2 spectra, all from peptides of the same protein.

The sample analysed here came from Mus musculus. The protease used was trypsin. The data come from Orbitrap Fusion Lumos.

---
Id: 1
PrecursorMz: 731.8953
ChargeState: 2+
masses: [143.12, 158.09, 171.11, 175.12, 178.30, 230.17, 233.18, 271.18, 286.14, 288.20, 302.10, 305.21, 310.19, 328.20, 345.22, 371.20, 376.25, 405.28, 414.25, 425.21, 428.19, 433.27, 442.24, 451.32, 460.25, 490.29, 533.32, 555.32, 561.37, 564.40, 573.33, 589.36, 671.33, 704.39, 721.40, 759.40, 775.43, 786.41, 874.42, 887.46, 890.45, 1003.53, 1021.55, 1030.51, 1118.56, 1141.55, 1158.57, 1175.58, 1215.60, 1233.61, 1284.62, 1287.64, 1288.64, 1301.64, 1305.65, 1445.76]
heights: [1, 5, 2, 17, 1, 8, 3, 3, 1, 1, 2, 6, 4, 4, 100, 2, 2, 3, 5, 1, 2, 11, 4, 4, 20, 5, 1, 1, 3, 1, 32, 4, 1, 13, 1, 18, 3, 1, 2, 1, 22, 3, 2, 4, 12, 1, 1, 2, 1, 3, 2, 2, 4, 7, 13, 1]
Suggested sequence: [+304.2071]-QGVDADIN[+0.9840]GLR (confidence 0.99)
Marked peaks: internal-GL-28 (143.12); y1-17 (158.09); internal-GL (171.11); y1 (175.12); y2-17 (271.18); internal-VDA (286.14); y2 (288.20); internal-DAD (302.10); whole tag (305.21); y3-17 (328.20); y3 (345.22); a1 (405.28); b1 (433.27); y4-18 (442.24); y4 (460.25); b2 (490.29); a3 (561.37); y5 (573.33); b3 (589.36); y6-17 (671.33); b4 (704.39); y7 (759.40); b5 (775.43); y8 (874.42); b6 (890.45); b7 (1003.53); y10 (1030.51); b8 (1118.56); b9 (1175.58)

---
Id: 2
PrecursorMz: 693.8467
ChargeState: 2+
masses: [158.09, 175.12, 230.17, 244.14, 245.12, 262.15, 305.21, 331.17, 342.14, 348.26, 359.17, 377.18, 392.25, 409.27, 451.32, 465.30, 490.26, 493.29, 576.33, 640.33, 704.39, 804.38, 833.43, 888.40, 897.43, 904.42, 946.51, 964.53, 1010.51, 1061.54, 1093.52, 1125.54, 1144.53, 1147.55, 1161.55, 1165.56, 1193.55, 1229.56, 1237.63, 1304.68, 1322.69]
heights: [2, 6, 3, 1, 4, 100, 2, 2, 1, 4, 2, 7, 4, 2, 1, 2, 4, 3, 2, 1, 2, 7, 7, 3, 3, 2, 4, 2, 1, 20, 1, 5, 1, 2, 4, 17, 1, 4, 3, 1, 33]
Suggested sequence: [+304.2071]-STM[+15.9949]QELN[+0.9840]SR (confidence 0.99)
Marked peaks: y1-17 (158.09); y1 (175.12); y2-18 (244.14); y2-17 (245.12); y2 (262.15); whole tag (305.21); y3-18 (359.17); y3 (377.18); b1 (392.25); a2 (465.30); y4 (490.26); b2 (493.29); b3-64 (576.33); b3 (640.33); b4-64 (704.39); b5-64 (833.43); b5 (897.43); b6-64 (946.51); b6 (1010.51); b7-64 (1061.54); b7 (1125.54)

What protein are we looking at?
Keratin, type I cytoskeletal 9 (KRT9, P35527, Homo sapiens).

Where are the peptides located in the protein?
STMQELNSR (155-163), QGVDADINGLR (251-261).

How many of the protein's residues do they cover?
20 of 623 amino acid residues (3%).